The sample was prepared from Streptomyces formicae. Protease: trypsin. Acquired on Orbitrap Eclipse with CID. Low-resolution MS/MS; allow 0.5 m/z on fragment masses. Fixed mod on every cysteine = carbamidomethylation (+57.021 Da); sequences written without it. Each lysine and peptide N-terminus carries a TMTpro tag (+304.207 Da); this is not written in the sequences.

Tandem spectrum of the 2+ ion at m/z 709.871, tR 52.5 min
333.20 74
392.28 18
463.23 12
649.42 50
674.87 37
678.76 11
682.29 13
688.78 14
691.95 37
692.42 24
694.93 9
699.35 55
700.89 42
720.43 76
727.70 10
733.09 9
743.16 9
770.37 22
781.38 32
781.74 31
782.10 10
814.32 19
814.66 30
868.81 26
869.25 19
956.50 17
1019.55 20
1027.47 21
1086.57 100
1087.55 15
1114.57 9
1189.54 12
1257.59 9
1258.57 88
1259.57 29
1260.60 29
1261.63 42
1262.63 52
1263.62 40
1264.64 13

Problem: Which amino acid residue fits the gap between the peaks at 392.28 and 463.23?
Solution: Spacing 70.95 -> alanine (A), residue mass 71.04.

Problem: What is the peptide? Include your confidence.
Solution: SAWAPGPDGTR - very strong

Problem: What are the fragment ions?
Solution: 333.20 y3; 392.28 b1; 463.23 b2; 649.42 b3; 682.29 y7-NH3; 692.42 a4; 699.35 y7; 700.89 p-H2O++; 720.43 b4; 770.37 y8; 956.50 y9; 1027.47 y10; 1086.57 b8; 1087.55 b8 13C

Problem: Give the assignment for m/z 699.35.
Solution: The identity of the m/z 699.35 peak is y7: the last 7 residues (PGPDGTR), charge 1+.